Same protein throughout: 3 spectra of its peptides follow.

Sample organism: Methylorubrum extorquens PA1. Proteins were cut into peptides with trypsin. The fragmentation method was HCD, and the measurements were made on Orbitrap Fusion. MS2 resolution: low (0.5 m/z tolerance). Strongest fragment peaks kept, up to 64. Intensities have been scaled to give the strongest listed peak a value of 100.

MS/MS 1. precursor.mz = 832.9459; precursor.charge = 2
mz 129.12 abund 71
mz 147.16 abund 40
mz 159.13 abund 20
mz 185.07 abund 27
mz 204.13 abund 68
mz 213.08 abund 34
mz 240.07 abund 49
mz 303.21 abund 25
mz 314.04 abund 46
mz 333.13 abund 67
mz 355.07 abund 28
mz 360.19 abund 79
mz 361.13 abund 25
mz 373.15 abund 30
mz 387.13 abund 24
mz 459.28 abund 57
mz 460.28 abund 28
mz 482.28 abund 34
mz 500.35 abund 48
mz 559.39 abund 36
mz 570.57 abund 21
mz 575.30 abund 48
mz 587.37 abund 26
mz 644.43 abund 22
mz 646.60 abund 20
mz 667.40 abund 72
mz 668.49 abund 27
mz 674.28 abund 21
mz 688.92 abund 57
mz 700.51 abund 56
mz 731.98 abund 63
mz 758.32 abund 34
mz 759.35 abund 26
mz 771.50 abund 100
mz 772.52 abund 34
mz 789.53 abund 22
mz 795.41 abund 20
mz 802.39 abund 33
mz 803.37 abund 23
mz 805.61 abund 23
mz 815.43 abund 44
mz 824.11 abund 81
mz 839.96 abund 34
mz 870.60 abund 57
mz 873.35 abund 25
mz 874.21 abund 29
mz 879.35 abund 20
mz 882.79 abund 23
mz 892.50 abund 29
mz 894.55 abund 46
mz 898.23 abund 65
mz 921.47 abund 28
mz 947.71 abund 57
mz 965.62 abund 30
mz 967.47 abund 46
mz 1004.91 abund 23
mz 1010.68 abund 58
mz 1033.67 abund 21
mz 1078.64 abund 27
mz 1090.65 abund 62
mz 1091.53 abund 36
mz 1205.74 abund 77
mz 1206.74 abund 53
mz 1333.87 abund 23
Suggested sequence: TTEKDGYVALQVGVGK
ID confidence: confident, 99%
Assigned peaks:
mz 129.12 abund 71 y1-H2O+
mz 147.16 abund 40 y1+
mz 159.13 abund 20 ?
mz 185.07 abund 27 b2-H2O+
mz 204.13 abund 68 y2+
mz 213.08 abund 34 ?
mz 240.07 abund 49 ?
mz 303.21 abund 25 y3+
mz 314.04 abund 46 ?
mz 333.13 abund 67 ?
mz 355.07 abund 28 ?
mz 360.19 abund 79 y4+
mz 361.13 abund 25 y4+ 13C
mz 373.15 abund 30 ?
mz 387.13 abund 24 ?
mz 459.28 abund 57 y5+
mz 460.28 abund 28 b4+
mz 482.28 abund 34 ?
mz 500.35 abund 48 ?
mz 559.39 abund 36 ?
mz 570.57 abund 21 ?
mz 575.30 abund 48 b5+
mz 587.37 abund 26 y6+
mz 644.43 abund 22 ?
mz 646.60 abund 20 ?
mz 667.40 abund 72 y13++
mz 668.49 abund 27 ?
mz 674.28 abund 21 ?
mz 688.92 abund 57 ?
mz 700.51 abund 56 y7+
mz 731.98 abund 63 y14++
mz 758.32 abund 34 ?
mz 759.35 abund 26 ?
mz 771.50 abund 100 y8+
mz 772.52 abund 34 y8+ 13C
mz 789.53 abund 22 ?
mz 795.41 abund 20 b7+
mz 802.39 abund 33 ?
mz 803.37 abund 23 ?
mz 805.61 abund 23 ?
mz 815.43 abund 44 ?
mz 824.11 abund 81 prec-H2O++
mz 839.96 abund 34 ?
mz 870.60 abund 57 y9+
mz 873.35 abund 25 ?
mz 874.21 abund 29 ?
mz 879.35 abund 20 ?
mz 882.79 abund 23 ?
mz 892.50 abund 29 ?
mz 894.55 abund 46 b8+
mz 898.23 abund 65 ?
mz 921.47 abund 28 ?
mz 947.71 abund 57 ?
mz 965.62 abund 30 b9+
mz 967.47 abund 46 ?
mz 1004.91 abund 23 ?
mz 1010.68 abund 58 ?
mz 1033.67 abund 21 y10+
mz 1078.64 abund 27 b10+
mz 1090.65 abund 62 y11+
mz 1091.53 abund 36 y11+ 13C
mz 1205.74 abund 77 y12+
mz 1206.74 abund 53 y12+ 13C
mz 1333.87 abund 23 y13+

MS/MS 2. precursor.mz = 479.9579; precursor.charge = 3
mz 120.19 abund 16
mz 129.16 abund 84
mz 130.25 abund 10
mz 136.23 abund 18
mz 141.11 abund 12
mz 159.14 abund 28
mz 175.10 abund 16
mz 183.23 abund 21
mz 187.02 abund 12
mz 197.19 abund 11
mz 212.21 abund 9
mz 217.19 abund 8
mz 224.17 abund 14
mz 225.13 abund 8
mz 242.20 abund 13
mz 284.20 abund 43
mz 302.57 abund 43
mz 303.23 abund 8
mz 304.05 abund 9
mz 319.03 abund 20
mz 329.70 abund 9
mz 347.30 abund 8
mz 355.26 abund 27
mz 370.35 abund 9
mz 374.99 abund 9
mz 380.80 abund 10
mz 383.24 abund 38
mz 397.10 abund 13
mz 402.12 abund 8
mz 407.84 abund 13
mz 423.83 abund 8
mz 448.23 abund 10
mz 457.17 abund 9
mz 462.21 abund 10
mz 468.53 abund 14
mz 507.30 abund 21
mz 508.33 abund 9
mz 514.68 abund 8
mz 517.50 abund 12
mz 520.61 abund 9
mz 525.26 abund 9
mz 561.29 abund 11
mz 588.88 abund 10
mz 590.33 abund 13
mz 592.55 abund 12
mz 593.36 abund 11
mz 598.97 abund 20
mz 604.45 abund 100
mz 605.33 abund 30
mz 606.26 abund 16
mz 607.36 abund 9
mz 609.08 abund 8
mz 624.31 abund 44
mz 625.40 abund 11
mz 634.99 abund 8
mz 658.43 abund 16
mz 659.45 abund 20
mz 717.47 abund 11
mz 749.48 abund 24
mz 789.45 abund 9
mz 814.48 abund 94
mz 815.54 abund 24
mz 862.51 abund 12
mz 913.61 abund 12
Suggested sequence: KLPADVPLPGKFR
ID confidence: confident, 99%
Assigned peaks:
mz 120.19 abund 16 imm. F
mz 129.16 abund 84 ?
mz 130.25 abund 10 ?
mz 136.23 abund 18 ?
mz 141.11 abund 12 ?
mz 159.14 abund 28 ?
mz 175.10 abund 16 y1+
mz 183.23 abund 21 ?
mz 187.02 abund 12 ?
mz 197.19 abund 11 ?
mz 212.21 abund 9 ?
mz 217.19 abund 8 ?
mz 224.17 abund 14 b2-H2O+
mz 225.13 abund 8 ?
mz 242.20 abund 13 b2+
mz 284.20 abund 43 ?
mz 302.57 abund 43 y5++
mz 303.23 abund 8 ?
mz 304.05 abund 9 ?
mz 319.03 abund 20 ?
mz 329.70 abund 9 ?
mz 347.30 abund 8 ?
mz 355.26 abund 27 ?
mz 370.35 abund 9 ?
mz 374.99 abund 9 ?
mz 380.80 abund 10 ?
mz 383.24 abund 38 ?
mz 397.10 abund 13 ?
mz 402.12 abund 8 ?
mz 407.84 abund 13 y7++
mz 423.83 abund 8 ?
mz 448.23 abund 10 ?
mz 457.17 abund 9 ?
mz 462.21 abund 10 ?
mz 468.53 abund 14 ?
mz 507.30 abund 21 y4+
mz 508.33 abund 9 y4+ 13C
mz 514.68 abund 8 y9++
mz 517.50 abund 12 ?
mz 520.61 abund 9 ?
mz 525.26 abund 9 b5+
mz 561.29 abund 11 ?
mz 588.88 abund 10 ?
mz 590.33 abund 13 ?
mz 592.55 abund 12 ?
mz 593.36 abund 11 ?
mz 598.97 abund 20 y11++
mz 604.45 abund 100 y5+
mz 605.33 abund 30 y5+ 13C
mz 606.26 abund 16 ?
mz 607.36 abund 9 ?
mz 609.08 abund 8 ?
mz 624.31 abund 44 b6+
mz 625.40 abund 11 b6+ 13C
mz 634.99 abund 8 ?
mz 658.43 abund 16 ?
mz 659.45 abund 20 ?
mz 717.47 abund 11 y6+
mz 749.48 abund 24 ?
mz 789.45 abund 9 ?
mz 814.48 abund 94 y7+
mz 815.54 abund 24 y7+ 13C
mz 862.51 abund 12 ?
mz 913.61 abund 12 y8+

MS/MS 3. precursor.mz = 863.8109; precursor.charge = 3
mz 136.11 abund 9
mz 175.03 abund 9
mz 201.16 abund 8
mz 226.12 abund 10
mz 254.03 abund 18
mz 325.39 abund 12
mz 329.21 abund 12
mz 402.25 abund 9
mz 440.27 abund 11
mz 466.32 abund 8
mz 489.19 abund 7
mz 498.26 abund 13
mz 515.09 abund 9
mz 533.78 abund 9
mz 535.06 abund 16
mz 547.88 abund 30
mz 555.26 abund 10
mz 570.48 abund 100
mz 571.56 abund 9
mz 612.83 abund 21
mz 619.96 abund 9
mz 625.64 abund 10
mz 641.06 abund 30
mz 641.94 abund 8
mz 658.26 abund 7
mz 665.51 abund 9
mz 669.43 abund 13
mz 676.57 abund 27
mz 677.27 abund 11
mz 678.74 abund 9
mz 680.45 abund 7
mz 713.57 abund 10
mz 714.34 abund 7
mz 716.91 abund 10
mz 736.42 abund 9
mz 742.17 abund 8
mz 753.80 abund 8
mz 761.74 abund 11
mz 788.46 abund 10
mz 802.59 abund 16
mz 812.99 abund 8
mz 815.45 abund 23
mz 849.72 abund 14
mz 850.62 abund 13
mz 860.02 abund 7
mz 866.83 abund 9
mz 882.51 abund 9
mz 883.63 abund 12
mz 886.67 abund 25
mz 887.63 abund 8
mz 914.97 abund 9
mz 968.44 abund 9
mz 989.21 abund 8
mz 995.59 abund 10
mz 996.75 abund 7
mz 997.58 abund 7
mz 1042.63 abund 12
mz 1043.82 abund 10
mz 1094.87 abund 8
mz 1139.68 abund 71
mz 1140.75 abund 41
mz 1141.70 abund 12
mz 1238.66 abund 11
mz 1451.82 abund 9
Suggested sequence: TDPERGLILVEGAVPGVAGGWIQVR
ID confidence: confident, 99%
Assigned peaks:
mz 136.11 abund 9 ?
mz 175.03 abund 9 y1+
mz 201.16 abund 8 ?
mz 226.12 abund 10 ?
mz 254.03 abund 18 ?
mz 325.39 abund 12 ?
mz 329.21 abund 12 ?
mz 402.25 abund 9 y3+
mz 440.27 abund 11 ?
mz 466.32 abund 8 ?
mz 489.19 abund 7 ?
mz 498.26 abund 13 b9++ or y4-NH3+
mz 515.09 abund 9 ?
mz 533.78 abund 9 ?
mz 535.06 abund 16 ?
mz 547.88 abund 30 b10++
mz 555.26 abund 10 ?
mz 570.48 abund 100 y11++
mz 571.56 abund 9 ?
mz 612.83 abund 21 b11++
mz 619.96 abund 9 y12++
mz 625.64 abund 10 ?
mz 641.06 abund 30 b12++
mz 641.94 abund 8 ?
mz 658.26 abund 7 ?
mz 665.51 abund 9 ?
mz 669.43 abund 13 ?
mz 676.57 abund 27 b13++
mz 677.27 abund 11 ?
mz 678.74 abund 9 ?
mz 680.45 abund 7 ?
mz 713.57 abund 10 ?
mz 714.34 abund 7 ?
mz 716.91 abund 10 b14-H2O++ or y21+++
mz 736.42 abund 9 ?
mz 742.17 abund 8 ?
mz 753.80 abund 8 ?
mz 761.74 abund 11 ?
mz 788.46 abund 10 ?
mz 802.59 abund 16 ?
mz 812.99 abund 8 ?
mz 815.45 abund 23 y7+
mz 849.72 abund 14 ?
mz 850.62 abund 13 ?
mz 860.02 abund 7 ?
mz 866.83 abund 9 ?
mz 882.51 abund 9 b8+
mz 883.63 abund 12 ?
mz 886.67 abund 25 y8+
mz 887.63 abund 8 y8+ 13C
mz 914.97 abund 9 ?
mz 968.44 abund 9 ?
mz 989.21 abund 8 ?
mz 995.59 abund 10 b9+
mz 996.75 abund 7 b9+ 13C
mz 997.58 abund 7 ?
mz 1042.63 abund 12 y10+
mz 1043.82 abund 10 y10+ 13C
mz 1094.87 abund 8 b22++
mz 1139.68 abund 71 y11+
mz 1140.75 abund 41 y11+ 13C
mz 1141.70 abund 12 ?
mz 1238.66 abund 11 y12+
mz 1451.82 abund 9 ?

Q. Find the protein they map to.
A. Large ribosomal subunit protein uL3 (rplC, A9W4Q1).

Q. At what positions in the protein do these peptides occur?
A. TTEKDGYVALQVGVGK (40-55), TDPERGLILVEGAVPGVAGGWIQVR (181-205), KLPADVPLPGKFR (211-223).

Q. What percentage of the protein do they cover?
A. Covered: 54 of 246 residues = 22%.